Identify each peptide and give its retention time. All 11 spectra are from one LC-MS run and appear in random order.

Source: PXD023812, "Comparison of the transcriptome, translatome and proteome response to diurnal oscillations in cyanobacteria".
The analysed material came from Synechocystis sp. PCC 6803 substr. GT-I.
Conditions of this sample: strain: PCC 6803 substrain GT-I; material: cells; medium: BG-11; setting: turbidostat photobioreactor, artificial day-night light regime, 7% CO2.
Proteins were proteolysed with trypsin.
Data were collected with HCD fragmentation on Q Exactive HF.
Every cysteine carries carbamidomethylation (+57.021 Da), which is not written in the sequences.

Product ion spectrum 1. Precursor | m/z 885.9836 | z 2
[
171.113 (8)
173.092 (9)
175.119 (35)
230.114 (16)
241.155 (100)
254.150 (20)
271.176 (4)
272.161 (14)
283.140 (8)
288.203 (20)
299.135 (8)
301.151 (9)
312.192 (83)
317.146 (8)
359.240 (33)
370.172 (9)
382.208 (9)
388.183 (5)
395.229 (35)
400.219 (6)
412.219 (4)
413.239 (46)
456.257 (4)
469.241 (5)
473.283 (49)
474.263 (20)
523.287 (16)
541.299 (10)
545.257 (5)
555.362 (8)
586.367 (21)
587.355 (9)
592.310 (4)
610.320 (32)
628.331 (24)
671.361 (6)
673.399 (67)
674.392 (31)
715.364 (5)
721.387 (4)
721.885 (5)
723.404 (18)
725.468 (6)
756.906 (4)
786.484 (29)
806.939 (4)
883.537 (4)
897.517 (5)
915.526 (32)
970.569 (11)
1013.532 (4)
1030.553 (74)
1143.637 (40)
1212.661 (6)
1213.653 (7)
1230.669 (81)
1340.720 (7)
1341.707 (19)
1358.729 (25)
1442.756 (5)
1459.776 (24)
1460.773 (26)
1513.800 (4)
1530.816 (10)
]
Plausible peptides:
  [Acetyl]-VVATQSLDELSINAIR (99%)
Marked peaks:
171.113	int(VA)
173.092	int(AT)
175.119	y(1)
230.114	int(TQ)
241.155	b(2)
254.150	int(VAT-H2O)
271.176	y(2)-NH3
272.161	int(VAT)
283.140	int(ATQ-H2O)
288.203	y(2)
299.135	int(TQS-H2O)
301.151	int(ATQ)
312.192	b(3)
317.146	int(TQS)
359.240	y(3)
388.183	int(ATQS)
395.229	b(4)-H2O
400.219	int(VATQ)
413.239	b(4)
456.257	y(4)-NH3
473.283	y(4)
523.287	b(5)-H2O
541.299	b(5)
586.367	y(5)
610.320	b(6)-H2O
628.331	b(6)
673.399	y(6)
721.387	y(13)-H2O++
721.885	y(13)-NH3++
723.404	b(7)-H2O
756.906	y(14)-H2O++
786.484	y(7)
897.517	y(8)-H2O
915.526	y(8)
1013.532	y(9)-NH3
1030.553	y(9)
1143.637	y(10)
1212.661	y(11)-H2O
1213.653	y(11)-NH3
1230.669	y(11)
1340.720	y(12)-H2O
1341.707	y(12)-NH3
1358.729	y(12)
1442.756	y(13)-NH3
1459.776	y(13)
1460.773	y(13) M+1
1530.816	y(14)
Likely co-fragmented peptide: LAEADQVAGVVGSFASSVSSAAVPIAVR (3+, m/z 886.81): y(5) 555.362, y(7) 725.468, y(9) 883.537, y(10) 970.569
Elution time: 68.0 minutes

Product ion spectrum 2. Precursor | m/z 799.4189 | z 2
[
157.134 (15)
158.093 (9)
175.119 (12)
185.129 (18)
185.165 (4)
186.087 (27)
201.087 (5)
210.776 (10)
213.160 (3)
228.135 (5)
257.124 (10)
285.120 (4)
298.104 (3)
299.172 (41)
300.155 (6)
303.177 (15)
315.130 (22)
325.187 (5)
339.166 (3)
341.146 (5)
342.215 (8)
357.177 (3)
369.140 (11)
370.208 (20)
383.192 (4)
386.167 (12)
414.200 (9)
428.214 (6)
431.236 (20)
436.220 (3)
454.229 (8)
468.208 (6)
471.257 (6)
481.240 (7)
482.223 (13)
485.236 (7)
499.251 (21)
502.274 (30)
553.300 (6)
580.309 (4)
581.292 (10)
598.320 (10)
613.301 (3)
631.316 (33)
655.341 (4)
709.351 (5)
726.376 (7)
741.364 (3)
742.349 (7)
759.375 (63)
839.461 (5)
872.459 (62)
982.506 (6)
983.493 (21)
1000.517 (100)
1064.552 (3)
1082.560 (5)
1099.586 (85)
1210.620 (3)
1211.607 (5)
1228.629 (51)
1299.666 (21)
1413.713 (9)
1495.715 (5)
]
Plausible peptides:
  LANAEVQLQEAQQR (99%)
Marked peaks:
157.134	a(2)
158.093	y(1)-NH3
175.119	y(1)
185.129	b(2)
186.087	int(AN)
201.087	int(AE)
228.135	int(VQ)
257.124	int(QQ)
299.172	b(3)
300.155	int(AEV)
303.177	y(2)
315.130	int(NAE)
339.166	int(EVQ-H2O)
342.215	a(4)
357.177	int(EVQ)
370.208	b(4)
386.167	int(ANAE)
414.200	int(NAEV)
428.214	int(AEVQ)
431.236	y(3)
471.257	a(5)
481.240	b(5)-H2O
482.223	b(5)-NH3
499.251	b(5)
502.274	y(4)
580.309	b(6)-H2O
581.292	b(6)-NH3
598.320	b(6)
613.301	y(5)-H2O
631.316	y(5)
709.351	b(7)-NH3
726.376	b(7)
741.364	y(6)-H2O
742.349	y(6)-NH3
759.375	y(6)
839.461	b(8)
872.459	y(7)
982.506	y(8)-H2O
983.493	y(8)-NH3
1000.517	y(8)
1082.560	y(9)-NH3
1099.586	y(9)
1210.620	y(10)-H2O
1211.607	y(10)-NH3
1228.629	y(10)
1299.666	y(11)
1413.713	y(12)
Elution time: 31.1 minutes

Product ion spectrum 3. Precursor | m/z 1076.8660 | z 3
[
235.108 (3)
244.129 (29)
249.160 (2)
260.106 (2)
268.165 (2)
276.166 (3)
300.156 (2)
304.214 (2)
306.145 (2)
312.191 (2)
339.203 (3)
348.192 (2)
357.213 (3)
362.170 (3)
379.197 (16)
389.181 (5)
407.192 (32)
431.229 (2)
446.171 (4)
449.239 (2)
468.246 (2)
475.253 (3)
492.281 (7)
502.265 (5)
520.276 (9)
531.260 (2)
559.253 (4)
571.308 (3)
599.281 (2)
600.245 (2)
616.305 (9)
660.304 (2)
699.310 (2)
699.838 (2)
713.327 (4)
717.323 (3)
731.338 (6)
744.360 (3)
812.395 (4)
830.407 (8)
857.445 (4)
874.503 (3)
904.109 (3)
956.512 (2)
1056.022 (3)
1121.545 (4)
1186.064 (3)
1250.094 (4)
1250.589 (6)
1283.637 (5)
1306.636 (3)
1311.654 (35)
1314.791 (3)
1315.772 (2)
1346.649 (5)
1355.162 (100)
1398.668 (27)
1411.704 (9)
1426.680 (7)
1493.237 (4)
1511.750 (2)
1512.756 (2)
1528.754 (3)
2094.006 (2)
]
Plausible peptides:
  TAAYIPIQEMSINRVDDPEEVLQPNETR (99%)
Marked peaks:
235.108	int(AY)
244.129	b(3)
276.166	y(2)
306.145	int(AAY)
339.203	int(PIQ)
348.192	int(AYI)
379.197	a(4)
389.181	b(4)-H2O
407.192	b(4)
468.246	int(PIQE)
492.281	a(5)
502.265	b(5)-H2O
520.276	b(5)
599.281	y(5)-NH3
616.305	y(5)
744.360	y(6)
857.445	y(7)
956.512	y(8)
1056.022	y(18)++
1121.545	y(19)++
1186.064	y(20)++
1250.094	y(21)++
1250.589	y(21)++ M+1
1306.636	y(22)++
1311.654	y(11)
1355.162	y(23)++
1411.704	y(24)++
1426.680	y(12)
1493.237	y(25)++
1528.754	y(26)++
2094.006	y(18)-NH3
Elution time: 52.7 minutes

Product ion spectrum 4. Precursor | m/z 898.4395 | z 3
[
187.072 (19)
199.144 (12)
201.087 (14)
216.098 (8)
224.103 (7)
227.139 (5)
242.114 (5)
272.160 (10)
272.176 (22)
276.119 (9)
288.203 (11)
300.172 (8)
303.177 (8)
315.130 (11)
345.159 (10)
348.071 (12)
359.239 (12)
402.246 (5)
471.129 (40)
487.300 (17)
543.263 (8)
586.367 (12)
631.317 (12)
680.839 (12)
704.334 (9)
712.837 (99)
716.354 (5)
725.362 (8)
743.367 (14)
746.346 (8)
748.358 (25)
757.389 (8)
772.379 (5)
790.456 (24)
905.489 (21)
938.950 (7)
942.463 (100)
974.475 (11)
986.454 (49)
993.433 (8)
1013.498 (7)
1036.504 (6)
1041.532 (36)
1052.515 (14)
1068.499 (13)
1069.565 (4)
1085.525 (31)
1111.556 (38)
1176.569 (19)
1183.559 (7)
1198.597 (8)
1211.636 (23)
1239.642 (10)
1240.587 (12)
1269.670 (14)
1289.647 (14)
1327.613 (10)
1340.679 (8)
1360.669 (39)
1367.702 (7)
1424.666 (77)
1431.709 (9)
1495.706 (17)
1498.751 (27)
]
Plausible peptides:
  TAVSQANAGADVIAPSGMM[Oxidation]DGFVQAIR (98%)
Marked peaks:
187.072	int(AD)
216.098	int(SQ)
224.103	int(PSG-H2O)
242.114	int(PSG)
272.160	b(3)
288.203	y(2)
315.130	int(AGAD)
359.239	y(3)
487.300	y(4)
586.367	y(5)
680.839	y(13)-CH4SO++
712.837	y(13)++
716.354	y(14)-CH4SO++
725.362	b(8)-H2O
743.367	b(8)
748.358	y(14)++
790.456	y(7)
905.489	y(8)
938.950	y(18)-NH3++
986.454	b(11)
1052.515	y(9)
1085.525	b(12)
1183.559	y(10)
1198.597	b(13)
1240.587	y(11)
1327.613	y(12)
1360.669	y(13)-CH4SO
1424.666	y(13)
1431.709	y(14)-CH4SO
1495.706	y(14)
Elution time: 51.8 minutes

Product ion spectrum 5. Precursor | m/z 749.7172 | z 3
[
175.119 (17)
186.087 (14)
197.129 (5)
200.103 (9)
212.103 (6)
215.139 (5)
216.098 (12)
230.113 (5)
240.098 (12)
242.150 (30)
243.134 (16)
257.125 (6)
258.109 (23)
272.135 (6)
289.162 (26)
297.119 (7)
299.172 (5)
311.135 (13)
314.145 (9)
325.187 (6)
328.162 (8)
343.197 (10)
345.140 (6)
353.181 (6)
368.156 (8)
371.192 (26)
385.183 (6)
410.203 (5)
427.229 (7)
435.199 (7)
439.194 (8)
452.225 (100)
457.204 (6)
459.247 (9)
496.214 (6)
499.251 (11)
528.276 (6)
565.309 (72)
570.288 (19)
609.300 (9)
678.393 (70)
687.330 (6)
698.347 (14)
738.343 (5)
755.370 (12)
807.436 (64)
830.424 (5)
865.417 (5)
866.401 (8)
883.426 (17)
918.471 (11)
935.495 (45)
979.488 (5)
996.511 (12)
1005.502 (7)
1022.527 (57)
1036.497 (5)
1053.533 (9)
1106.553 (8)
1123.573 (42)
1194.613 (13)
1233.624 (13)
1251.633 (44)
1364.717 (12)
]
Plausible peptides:
  GAIEQAQGQLGATSQELIYNR (99%)
Marked peaks:
175.119	y(1)
186.087	int(QG)
200.103	int(QA)
212.103	int(GAT-H2O)
215.139	int(IE-CO)
216.098	int(SQ)
230.113	int(GAT)
240.098	int(EQ-H2O)
242.150	b(3)
243.134	int(IE)
257.125	int(AQG)
258.109	int(EQ)
272.135	y(2)-NH3
289.162	y(2)
299.172	int(GQL)
314.145	int(QGQ)
328.162	int(QAQ)
343.197	a(4)
345.140	int(SQE)
353.181	b(4)-H2O
371.192	b(4)
385.183	int(QAQG)
427.229	int(QGQL)
435.199	y(3)-NH3
452.225	y(3)
457.204	int(EQAQ)
459.247	y(7)-H2O++
499.251	b(5)
565.309	y(4)
570.288	b(6)
678.393	y(5)
698.347	b(7)
738.343	b(8)-NH3
755.370	b(8)
807.436	y(6)
830.424	y(15)-H2O++
865.417	b(9)-H2O
866.401	b(9)-NH3
883.426	b(9)
918.471	y(7)-NH3
935.495	y(7)
979.488	b(10)-NH3
996.511	b(10)
1005.502	y(8)-NH3
1022.527	y(8)
1036.497	b(11)-NH3
1053.533	b(11)
1106.553	b(12)-H2O
1123.573	y(9)
1194.613	y(10)
1233.624	y(11)-H2O
1251.633	y(11)
1364.717	y(12)
Elution time: 45.4 minutes

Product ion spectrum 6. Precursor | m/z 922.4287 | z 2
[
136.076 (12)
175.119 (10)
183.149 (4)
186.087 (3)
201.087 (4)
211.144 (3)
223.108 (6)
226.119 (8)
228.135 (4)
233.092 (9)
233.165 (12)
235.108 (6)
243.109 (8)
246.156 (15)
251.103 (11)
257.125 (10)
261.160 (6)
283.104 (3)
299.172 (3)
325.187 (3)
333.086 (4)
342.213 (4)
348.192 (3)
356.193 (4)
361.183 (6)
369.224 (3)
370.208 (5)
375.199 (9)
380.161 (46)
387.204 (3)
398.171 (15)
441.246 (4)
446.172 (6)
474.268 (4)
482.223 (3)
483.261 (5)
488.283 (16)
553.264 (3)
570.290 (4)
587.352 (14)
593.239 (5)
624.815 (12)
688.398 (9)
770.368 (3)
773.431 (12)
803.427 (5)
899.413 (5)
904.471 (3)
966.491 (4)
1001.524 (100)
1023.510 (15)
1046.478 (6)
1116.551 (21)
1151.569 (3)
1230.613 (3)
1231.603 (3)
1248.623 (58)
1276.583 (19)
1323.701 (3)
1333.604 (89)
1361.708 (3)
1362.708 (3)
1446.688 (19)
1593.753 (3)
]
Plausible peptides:
  YSFLGCDPMWVLEAR (99%)
Marked peaks:
136.076	imm Y
175.119	y(1)
201.087	int(EA)
223.108	a(2)
233.092	b(2)-H2O
233.165	int(FL-CO)
235.108	int(SF)
246.156	y(2)
251.103	b(2)
261.160	int(FL)
333.086	int(GCD)
348.192	int(SFL)
375.199	y(3)
380.161	b(3)-H2O
398.171	b(3)
446.172	int(LGCD)
488.283	y(4)
587.352	y(5)
773.431	y(6)
904.471	y(7)
1001.524	y(8)
1116.551	y(9)
1276.583	y(10)
1333.604	y(11)
1446.688	y(12)
1593.753	y(13)
Elution time: 65.6 minutes

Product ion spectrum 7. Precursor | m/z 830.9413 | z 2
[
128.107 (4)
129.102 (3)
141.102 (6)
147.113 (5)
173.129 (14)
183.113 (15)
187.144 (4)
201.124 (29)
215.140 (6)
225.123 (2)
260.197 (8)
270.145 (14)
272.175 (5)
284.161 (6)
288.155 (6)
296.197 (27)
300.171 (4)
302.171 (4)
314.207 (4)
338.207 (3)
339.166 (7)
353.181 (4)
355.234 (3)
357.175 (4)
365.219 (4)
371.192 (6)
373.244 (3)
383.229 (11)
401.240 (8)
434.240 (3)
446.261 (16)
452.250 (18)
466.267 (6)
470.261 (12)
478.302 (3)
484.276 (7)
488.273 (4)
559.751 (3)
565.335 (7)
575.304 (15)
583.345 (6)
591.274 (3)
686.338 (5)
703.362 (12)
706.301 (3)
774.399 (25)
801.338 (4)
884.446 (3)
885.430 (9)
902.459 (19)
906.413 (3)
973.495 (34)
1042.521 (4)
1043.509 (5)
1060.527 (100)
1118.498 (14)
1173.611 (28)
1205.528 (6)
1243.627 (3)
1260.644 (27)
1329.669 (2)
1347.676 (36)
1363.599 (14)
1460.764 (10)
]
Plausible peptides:
  VTLSSISAQAQEGELK (99%)
Marked peaks:
129.102	y(1)-H2O
147.113	y(1)
173.129	a(2)
183.113	b(2)-H2O
187.144	int(TL-CO)
201.124	b(2)
215.140	int(TL)
260.197	y(2)
270.145	int(LSS-H2O)
284.161	int(TLS-H2O)
288.155	int(LSS)
296.197	b(3)-H2O
302.171	int(TLS)
314.207	b(3)
373.244	a(4)
383.229	b(4)-H2O
401.240	b(4)
446.261	y(4)
470.261	b(5)-H2O
488.273	b(5)
575.304	y(5)
583.345	b(6)-H2O
686.338	y(6)-NH3
703.362	y(6)
774.399	y(7)
884.446	y(8)-H2O
885.430	y(8)-NH3
902.459	y(8)
973.495	y(9)
1042.521	y(10)-H2O
1043.509	y(10)-NH3
1060.527	y(10)
1173.611	y(11)
1243.627	y(12)-NH3
1260.644	y(12)
1329.669	y(13)-H2O
1347.676	y(13)
1460.764	y(14)
Likely co-fragmented peptide: IWGTSPDSIDTAEDR (2+, m/z 831.88): b(2) 300.171, y(5) 591.274, y(6) 706.301, y(8) 906.413, y(10) 1118.498, y(11) 1205.528, y(13) 1363.599
Elution time: 39.6 minutes

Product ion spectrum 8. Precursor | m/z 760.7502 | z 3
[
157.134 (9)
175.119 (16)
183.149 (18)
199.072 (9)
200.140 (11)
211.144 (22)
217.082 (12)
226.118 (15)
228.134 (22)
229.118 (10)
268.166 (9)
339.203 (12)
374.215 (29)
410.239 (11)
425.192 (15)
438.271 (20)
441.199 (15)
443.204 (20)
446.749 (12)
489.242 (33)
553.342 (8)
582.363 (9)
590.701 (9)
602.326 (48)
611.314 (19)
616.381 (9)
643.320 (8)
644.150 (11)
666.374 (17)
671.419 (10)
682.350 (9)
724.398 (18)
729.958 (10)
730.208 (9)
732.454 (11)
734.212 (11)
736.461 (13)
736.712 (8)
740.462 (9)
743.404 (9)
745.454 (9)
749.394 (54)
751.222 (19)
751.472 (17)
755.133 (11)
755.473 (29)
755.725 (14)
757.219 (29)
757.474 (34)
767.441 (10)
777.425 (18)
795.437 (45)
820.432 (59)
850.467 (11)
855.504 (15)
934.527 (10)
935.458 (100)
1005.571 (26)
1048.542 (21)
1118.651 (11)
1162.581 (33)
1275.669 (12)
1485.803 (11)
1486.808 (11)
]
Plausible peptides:
  LAGGSPQLAPLLNLDAFIDQAR (99%)
Marked peaks:
157.134	a(2)
175.119	y(1)
183.149	int(PL-CO)
200.140	int(LN-CO)
211.144	int(PL)
226.118	int(PQ)
228.134	int(LN)
229.118	int(LD)
339.203	int(PQL)
374.215	y(3)
410.239	int(PQLA)
438.271	int(PLLN)
489.242	y(4)
602.326	y(5)
611.314	b(7)
724.398	b(8)
743.404	y(13)++
749.394	y(6)
767.441	a(9)
777.425	b(9)-H2O
795.437	b(9)
820.432	y(7)
935.458	y(8)
1005.571	b(11)
1048.542	y(9)
1118.651	b(12)
1162.581	y(10)
1275.669	y(11)
1485.803	y(13)
1486.808	y(13) M+1
Elution time: 71.6 minutes

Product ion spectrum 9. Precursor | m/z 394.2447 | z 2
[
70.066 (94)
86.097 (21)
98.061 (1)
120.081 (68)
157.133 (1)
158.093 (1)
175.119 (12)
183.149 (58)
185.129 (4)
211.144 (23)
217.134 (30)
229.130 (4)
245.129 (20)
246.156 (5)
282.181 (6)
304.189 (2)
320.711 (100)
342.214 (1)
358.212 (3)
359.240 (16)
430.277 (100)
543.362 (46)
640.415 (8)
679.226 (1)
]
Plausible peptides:
  FPIAIAR (99%)
Marked peaks:
70.066	imm P
86.097	imm L/I
120.081	imm F
157.133	int(IA-CO)
158.093	y(1)-NH3
175.119	y(1)
183.149	int(PI-CO)
185.129	int(IA)
211.144	int(PI)
217.134	a(2)
229.130	y(2)-NH3
245.129	b(2)
246.156	y(2)
282.181	int(PIA)
320.711	y(6)++
342.214	y(3)-NH3
358.212	b(3)
359.240	y(3)
430.277	y(4)
543.362	y(5)
640.415	y(6)
Elution time: 39.9 minutes

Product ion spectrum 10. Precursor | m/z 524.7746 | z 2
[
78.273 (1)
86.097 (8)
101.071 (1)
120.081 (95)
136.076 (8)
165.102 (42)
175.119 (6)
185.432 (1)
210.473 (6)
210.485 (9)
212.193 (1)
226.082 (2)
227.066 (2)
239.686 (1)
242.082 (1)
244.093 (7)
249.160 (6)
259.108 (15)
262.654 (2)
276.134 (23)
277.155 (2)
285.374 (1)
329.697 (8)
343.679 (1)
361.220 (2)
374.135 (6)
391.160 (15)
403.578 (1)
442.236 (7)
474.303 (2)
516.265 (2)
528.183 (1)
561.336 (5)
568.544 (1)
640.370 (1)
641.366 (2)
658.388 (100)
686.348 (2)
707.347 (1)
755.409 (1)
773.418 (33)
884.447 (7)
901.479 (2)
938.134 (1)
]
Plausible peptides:
  FQDPSLSVR (99%)
Marked peaks:
86.097	imm L/I
101.071	imm Q
120.081	imm F
175.119	y(1)
244.093	int(QD)
259.108	b(2)-NH3
276.134	b(2)
329.697	y(6)++
361.220	y(3)
374.135	b(3)-NH3
391.160	b(3)
442.236	y(8)-H2O++
474.303	y(4)
516.265	p-NH3++
561.336	y(5)
640.370	y(6)-H2O
641.366	y(6)-NH3
658.388	y(6)
755.409	y(7)-H2O
773.418	y(7)
884.447	y(8)-NH3
901.479	y(8)
Elution time: 33.8 minutes

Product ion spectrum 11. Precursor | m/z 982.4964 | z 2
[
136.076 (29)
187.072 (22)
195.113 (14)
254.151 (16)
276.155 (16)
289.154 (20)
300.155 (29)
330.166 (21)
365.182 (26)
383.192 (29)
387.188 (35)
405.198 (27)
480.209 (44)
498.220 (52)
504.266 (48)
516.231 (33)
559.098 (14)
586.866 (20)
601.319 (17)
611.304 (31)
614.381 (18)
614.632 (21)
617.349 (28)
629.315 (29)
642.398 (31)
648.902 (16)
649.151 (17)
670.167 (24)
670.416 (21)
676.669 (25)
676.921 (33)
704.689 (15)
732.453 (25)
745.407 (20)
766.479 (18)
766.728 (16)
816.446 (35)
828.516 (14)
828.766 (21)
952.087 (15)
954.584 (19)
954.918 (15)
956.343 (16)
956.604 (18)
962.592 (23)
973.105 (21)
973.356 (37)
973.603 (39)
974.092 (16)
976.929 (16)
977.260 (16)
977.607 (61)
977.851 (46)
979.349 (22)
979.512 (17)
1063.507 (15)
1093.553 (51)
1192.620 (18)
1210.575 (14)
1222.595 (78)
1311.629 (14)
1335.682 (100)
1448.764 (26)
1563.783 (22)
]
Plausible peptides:
  EGLTDILENYAQIVEEK (99%)
Marked peaks:
136.076	imm Y
187.072	b(2)
276.155	y(2)
300.155	b(3)
330.166	int(LTD)
383.192	b(4)-H2O
387.188	y(3)-H2O
405.198	y(3)
498.220	b(5)-H2O
504.266	y(4)
516.231	b(5)
601.319	a(6)
611.304	b(6)-H2O
617.349	y(5)
629.315	b(6)
745.407	y(6)
816.446	y(7)
979.512	y(8)
1093.553	y(9)
1222.595	y(10)
1335.682	y(11)
1448.764	y(12)
1563.783	y(13)
Elution time: 71.9 minutes